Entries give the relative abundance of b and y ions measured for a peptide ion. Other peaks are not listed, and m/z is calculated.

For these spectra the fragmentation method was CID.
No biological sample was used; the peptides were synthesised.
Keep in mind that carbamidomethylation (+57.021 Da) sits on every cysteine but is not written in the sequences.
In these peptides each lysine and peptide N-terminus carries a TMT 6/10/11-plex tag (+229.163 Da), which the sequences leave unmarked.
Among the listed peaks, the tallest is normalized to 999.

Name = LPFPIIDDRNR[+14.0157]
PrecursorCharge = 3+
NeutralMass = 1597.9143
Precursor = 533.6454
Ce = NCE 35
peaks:
189.135: 30 (y1)
230.143: 709 (y3^2)
287.656: 999 (y4^2)
303.178: 110 (y2)
343.254: 200 (b1)
345.170: 40 (y5^2)
401.712: 30 (y6^2)
440.307: 20 (b2)
458.254: 20 (y7^2)
459.279: 40 (y3)
506.780: 200 (y8^2)
574.306: 40 (y4)
580.315: 20 (y9^2)
587.375: 370 (b3)
628.841: 569 (y10^2)
648.879: 999 (b9^2)
684.428: 10 (b4)
689.333: 20 (y5)
705.901: 80 (b10^2)
797.512: 110 (b5)
802.417: 10 (y6)
910.596: 20 (b6)
1025.623: 210 (b7)
1140.650: 100 (b8)

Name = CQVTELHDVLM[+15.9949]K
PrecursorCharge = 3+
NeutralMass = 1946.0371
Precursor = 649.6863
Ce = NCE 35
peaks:
376.276: 119 (y1)
494.278: 141 (y6^2)
518.259: 43 (b2)
523.311: 174 (y2)
549.284: 228 (b7^2)
550.820: 130 (y7^2)
606.798: 999 (b8^2)
617.328: 65 (b3)
636.395: 228 (y3)
656.332: 250 (b9^2)
712.874: 261 (b10^2)
718.376: 33 (b4)
735.464: 130 (y4)
786.392: 206 (b11^2)
847.418: 282 (b5)
850.491: 206 (y5)
960.502: 239 (b6)
987.549: 33 (y6)

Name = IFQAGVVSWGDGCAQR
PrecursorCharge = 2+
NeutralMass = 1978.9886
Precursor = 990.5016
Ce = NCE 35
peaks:
343.254: 140 (b1)
374.215: 10 (y3)
490.323: 140 (b2)
534.245: 10 (y4)
591.267: 999 (y5)
617.785: 20 (y11^2)
618.381: 280 (b3)
689.418: 200 (b4)
706.294: 40 (y6)
745.844: 20 (y14^2)
746.440: 250 (b5)
763.315: 150 (y7)
819.378: 40 (y15^2)
845.508: 400 (b6)
944.577: 420 (b7)
949.394: 140 (y8)
1031.609: 130 (b8)
1036.427: 340 (y9)
1135.495: 310 (y10)
1217.688: 40 (b9)
1234.563: 70 (y11)
1274.709: 40 (b10)
1291.585: 330 (y12)
1362.622: 240 (y13)
1389.736: 659 (b11)
1446.758: 20 (b12)
1490.681: 120 (y14)
1606.789: 30 (b13)
1637.749: 340 (y15)
1677.826: 20 (b14)
1805.884: 60 (b15)

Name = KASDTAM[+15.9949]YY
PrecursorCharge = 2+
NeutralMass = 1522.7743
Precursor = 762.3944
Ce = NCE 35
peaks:
345.145: 33 (y2)
430.766: 366 (b4^2)
481.290: 67 (b5^2)
516.808: 233 (b6^2)
587.428: 67 (b1)
590.326: 699 (b7^2)
658.465: 100 (b2)
671.857: 999 (b8^2)
860.524: 133 (b4)
961.572: 33 (b5)
1032.609: 100 (b6)
1179.644: 33 (b7)

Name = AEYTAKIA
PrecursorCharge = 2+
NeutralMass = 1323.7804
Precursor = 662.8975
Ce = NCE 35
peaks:
301.207: 100 (b1)
430.250: 260 (b2)
560.397: 110 (y3)
561.832: 999 (b6^2)
593.313: 140 (b3)
618.374: 759 (b7^2)
631.434: 410 (y4)
694.361: 100 (b4)
732.482: 190 (y5)
765.398: 100 (b5)
895.545: 300 (y6)
1024.588: 190 (y7)

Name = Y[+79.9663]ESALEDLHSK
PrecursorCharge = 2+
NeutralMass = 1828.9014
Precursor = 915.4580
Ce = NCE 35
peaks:
376.276: 340 (y1)
463.308: 280 (y2)
473.200: 160 (b1)
479.264: 20 (y6^2)
600.367: 400 (y3)
602.242: 200 (b2)
614.840: 20 (y9^2)
679.362: 40 (y10^2)
684.308: 60 (b9^2)
689.274: 70 (b3)
713.451: 999 (y4)
727.824: 70 (b10^2)
760.312: 190 (b4)
828.478: 509 (y5)
873.396: 400 (b5)
957.520: 140 (y6)
1002.438: 280 (b6)
1070.604: 140 (y7)
1117.465: 929 (b7)
1141.641: 80 (y8)
1228.673: 120 (y9)
1230.549: 210 (b8)
1357.716: 80 (y10)
1367.608: 170 (b9)
1454.640: 90 (b10)